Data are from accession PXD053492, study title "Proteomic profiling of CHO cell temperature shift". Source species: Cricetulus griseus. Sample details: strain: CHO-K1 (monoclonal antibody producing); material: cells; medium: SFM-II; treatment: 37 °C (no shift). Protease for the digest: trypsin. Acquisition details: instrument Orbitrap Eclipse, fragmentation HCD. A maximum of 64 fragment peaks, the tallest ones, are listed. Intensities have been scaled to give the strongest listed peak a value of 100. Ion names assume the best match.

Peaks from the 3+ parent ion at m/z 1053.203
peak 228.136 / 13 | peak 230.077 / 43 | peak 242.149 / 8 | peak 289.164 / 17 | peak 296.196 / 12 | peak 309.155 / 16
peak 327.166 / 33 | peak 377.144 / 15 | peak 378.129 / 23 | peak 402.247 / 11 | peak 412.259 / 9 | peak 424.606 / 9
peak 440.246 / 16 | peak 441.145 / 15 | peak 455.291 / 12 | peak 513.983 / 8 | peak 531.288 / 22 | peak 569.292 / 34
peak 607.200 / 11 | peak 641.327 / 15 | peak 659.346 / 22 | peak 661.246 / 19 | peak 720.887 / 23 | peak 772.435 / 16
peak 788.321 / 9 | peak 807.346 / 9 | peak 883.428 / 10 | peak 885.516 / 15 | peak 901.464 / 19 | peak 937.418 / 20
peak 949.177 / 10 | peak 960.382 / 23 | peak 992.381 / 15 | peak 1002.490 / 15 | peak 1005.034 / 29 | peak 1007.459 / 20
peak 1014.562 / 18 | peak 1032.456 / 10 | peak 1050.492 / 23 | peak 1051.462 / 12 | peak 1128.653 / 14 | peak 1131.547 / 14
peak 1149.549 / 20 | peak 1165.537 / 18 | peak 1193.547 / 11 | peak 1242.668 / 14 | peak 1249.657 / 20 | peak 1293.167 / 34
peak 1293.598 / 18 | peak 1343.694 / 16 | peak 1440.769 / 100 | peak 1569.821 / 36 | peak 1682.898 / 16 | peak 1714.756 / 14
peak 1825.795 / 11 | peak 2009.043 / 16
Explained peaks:
  1440.769 y12
  1569.821 y13
  569.292 int(PTQIE)
  327.166 int(PTQ)
  1005.034 y17^2
  720.887 y12^2
  1050.492 b9
  659.346 y5
  531.288 y4
  1149.549 b10
  937.418 b8
  1014.562 y8
  289.164 y2
  1682.898 y14
  772.435 y6
  1343.694 y11
  309.155 int(PTQ-H2O)
  2009.043 y17
  641.327 y5-H2O
  885.516 y7
  1131.547 b10-H2O
  1242.668 y10
  228.136 int(LN)
  402.247 y3
  1032.456 b9-H2O
  242.149 int(QI)
Possible sequences:
* VMSEM(+15.99)LTELVPTQIEPTDLELLQELNR 55%
* VM(+15.99)SEMLTELVPTQIEPTDLELLQELNR 45%
Too few site-determining ions to place the modification firmly.
Protein's organism: Cricetulus griseus